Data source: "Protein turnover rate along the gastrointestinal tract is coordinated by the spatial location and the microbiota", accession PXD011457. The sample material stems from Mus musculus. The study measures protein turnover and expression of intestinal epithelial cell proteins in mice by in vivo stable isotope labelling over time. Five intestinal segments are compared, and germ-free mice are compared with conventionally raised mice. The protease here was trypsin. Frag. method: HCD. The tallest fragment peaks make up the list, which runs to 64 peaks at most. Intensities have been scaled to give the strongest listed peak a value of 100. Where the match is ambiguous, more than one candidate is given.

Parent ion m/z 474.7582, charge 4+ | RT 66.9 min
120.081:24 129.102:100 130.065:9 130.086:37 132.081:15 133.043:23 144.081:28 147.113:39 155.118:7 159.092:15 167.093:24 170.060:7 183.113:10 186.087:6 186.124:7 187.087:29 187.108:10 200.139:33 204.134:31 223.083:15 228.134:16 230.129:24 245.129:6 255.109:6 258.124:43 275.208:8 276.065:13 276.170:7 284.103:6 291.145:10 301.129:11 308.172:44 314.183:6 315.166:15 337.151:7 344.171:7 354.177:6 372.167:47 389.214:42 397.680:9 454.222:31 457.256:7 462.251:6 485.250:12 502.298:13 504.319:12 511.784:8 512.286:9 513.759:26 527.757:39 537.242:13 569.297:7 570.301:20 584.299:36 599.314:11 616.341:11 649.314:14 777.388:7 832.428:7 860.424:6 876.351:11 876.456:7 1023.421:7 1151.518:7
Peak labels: 147.113 y(1), 204.134 y(2), 389.214 y(4), 502.298 y(5), 616.341 y(6), 308.172 b(2), 537.242 b(4), 454.222 b(7)++, 527.757 b(8)++, 584.299 b(9)++, 129.102 y(1)-H2O, 130.086 y(1)-NH3, 186.124 y(2)-H2O, 187.108 y(2)-NH3, 314.183 y(3)-H2O, 315.166 y(3)-NH3, 599.314 y(6)-NH3, 120.081 imm(F)
Proposed peptides: {"[+57.0215]-IHNDVDRFLINLGQGK": 0.55, "IH[+57.0215]NDVDRFLINLGQGK": 0.20}
The site of the modification is ambiguous.